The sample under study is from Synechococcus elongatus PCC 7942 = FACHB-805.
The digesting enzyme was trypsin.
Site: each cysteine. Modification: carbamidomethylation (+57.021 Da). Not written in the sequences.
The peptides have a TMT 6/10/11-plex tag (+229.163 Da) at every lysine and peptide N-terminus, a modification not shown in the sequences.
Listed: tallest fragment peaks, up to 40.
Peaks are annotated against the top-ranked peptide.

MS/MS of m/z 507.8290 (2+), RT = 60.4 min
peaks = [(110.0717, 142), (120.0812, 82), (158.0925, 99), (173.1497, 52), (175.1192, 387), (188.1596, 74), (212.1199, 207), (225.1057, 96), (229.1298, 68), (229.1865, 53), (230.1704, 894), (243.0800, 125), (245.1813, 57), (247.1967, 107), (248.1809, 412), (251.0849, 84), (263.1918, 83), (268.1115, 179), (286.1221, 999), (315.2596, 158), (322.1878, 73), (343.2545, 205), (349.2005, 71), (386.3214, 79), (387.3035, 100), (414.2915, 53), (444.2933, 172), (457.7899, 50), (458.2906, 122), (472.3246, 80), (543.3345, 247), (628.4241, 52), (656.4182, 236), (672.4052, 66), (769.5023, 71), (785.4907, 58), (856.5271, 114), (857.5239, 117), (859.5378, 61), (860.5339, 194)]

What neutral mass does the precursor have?
The m/z less the proton mass (1.00728), all multiplied by 2, is 1013.643 Da.

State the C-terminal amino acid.
The residue is arginine (R).

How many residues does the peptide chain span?
The peptide has 7 residues.

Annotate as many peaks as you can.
{"175.1192": "y1+ +R", "472.3246": "y4+ +LLA", "672.4052": "y6+ +AE", "343.2545": "b1+ +L", "414.2915": "b2+ +A", "543.3345": "b3+ +E", "656.4182": "b4+ +L", "769.5023": "b5+ +L", "158.0925": "y1-NH3+", "229.1298": "y2-NH3+", "315.2596": "a1+", "628.4241": "a4+", "230.1704": "tag ion"}

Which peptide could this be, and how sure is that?
LAELLAR 99%

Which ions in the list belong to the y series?
y1, y4 and y6.

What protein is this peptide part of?
ANL23 (Synpcc7942_B2647, Q8KUV6), residues 105 to 111; number of other genes with the same peptide: 1.

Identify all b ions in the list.
b1, b2, b3, b4 and b5.